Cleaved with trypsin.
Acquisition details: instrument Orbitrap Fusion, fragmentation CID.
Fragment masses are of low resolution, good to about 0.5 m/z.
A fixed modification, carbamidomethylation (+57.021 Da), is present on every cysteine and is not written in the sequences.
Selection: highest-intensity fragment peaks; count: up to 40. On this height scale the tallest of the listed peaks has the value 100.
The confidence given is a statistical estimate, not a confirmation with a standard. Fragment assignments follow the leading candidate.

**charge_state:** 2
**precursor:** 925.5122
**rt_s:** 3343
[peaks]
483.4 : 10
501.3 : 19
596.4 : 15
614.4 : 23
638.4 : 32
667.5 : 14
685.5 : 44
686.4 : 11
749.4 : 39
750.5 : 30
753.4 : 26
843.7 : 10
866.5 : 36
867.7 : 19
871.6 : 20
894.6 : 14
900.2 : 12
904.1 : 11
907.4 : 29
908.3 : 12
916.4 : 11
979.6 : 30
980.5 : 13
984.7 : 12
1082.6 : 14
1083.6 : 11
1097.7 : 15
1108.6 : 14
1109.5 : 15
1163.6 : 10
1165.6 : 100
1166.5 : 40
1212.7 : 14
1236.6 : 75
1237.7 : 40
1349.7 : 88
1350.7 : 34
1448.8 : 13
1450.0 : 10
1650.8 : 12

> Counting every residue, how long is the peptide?
The peptide has 18 residues.

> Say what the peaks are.
- b5-H2O, 483.4
- b5, 501.3
- b6-H2O, 596.4
- b6, 614.4
- y6, 638.4
- b7-H2O, 667.5
- b7, 685.5
- b7 isotope, 686.4
- y7, 753.4
- y8, 866.5
- b9, 871.6
- prec-H2O^2+, 916.4
- y9, 979.6
- y9 isotope, 980.5
- b10, 984.7
- b11, 1097.7
- y10, 1108.6
- y11, 1165.6
- y11 isotope, 1166.5
- b12, 1212.7
- y12, 1236.6
- y12 isotope, 1237.7
- y13, 1349.7
- y13 isotope, 1350.7
- y14, 1448.8
- y14 isotope, 1450.0
- y16, 1650.8

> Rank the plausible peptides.
AKTTVLAGEIIDSSVMSK 0.99

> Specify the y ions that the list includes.
y6, y7, y8, y9, y10, y11, y12, y13, y14 and y16.

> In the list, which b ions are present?
b5, b6, b7, b9, b10, b11 and b12.

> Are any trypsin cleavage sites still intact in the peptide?
1 skipped, after K2.

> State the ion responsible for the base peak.
m/z 1165.6 is labelled y11, which refers to the last 11 residues (GEIIDSSVMSK), charge 1+.